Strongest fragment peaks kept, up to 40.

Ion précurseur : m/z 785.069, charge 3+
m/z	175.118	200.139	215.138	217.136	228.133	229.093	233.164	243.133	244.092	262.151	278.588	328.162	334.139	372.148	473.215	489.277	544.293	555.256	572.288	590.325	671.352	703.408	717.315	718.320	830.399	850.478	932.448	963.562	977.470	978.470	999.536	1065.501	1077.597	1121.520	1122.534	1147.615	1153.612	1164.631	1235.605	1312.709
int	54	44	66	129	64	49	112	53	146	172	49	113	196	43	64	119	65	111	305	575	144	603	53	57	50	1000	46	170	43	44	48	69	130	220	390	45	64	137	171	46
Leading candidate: MLNNVVQDQFSNIFLTNISR
Posterior probability: 0.99
Theoretical neutral mass: 2352.1896 Da
Matched intensity: 72%
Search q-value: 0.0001
From protein: U3 small nucleolar RNA-associated protein 22 (UTP22, P53254)
Protein's organism: Saccharomyces cerevisiae
Precursor neutral mass: 2352.185 Da
Stretches of unproven order: M1-N4, Q7-F10, N17-I18
Peak annotations:
175.118	y1
262.151	y2
489.277	y4
590.325	y5
703.408	y6
850.478	y7
963.562	y8
1077.597	y9
1164.631	y10
473.215	b4
572.288	b5
671.352	b6
1147.615	y10-NH3
555.256	b5-NH3
217.136	a2
544.293	a5
200.139	int. LN-CO
215.138	int. LT
228.133	int. LN
229.093	int. NN
244.092	int. QD
328.162	int. NNV
372.148	int. QDQ
Likely co-fragmented peptide: DAFLGSFLYEYSR (2+), giving b3 334.139, y5 717.315, y6 830.399, y7 977.470, y9 1121.520

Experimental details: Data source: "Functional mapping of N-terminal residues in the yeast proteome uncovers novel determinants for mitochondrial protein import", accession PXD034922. Species: Saccharomyces cerevisiae. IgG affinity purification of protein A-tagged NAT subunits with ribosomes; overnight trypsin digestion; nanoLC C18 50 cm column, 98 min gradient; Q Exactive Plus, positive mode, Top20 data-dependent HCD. Recorded for this sample: strain: BY4741; material: cells; genotype: NAT3-protein A tagged; treatment: bait Nat3p (NatB); extract: IgG affinity purification of translating ribosomes (sel-TRAP). Enzyme used for proteolysis: trypsin. Fragmentation | HCD.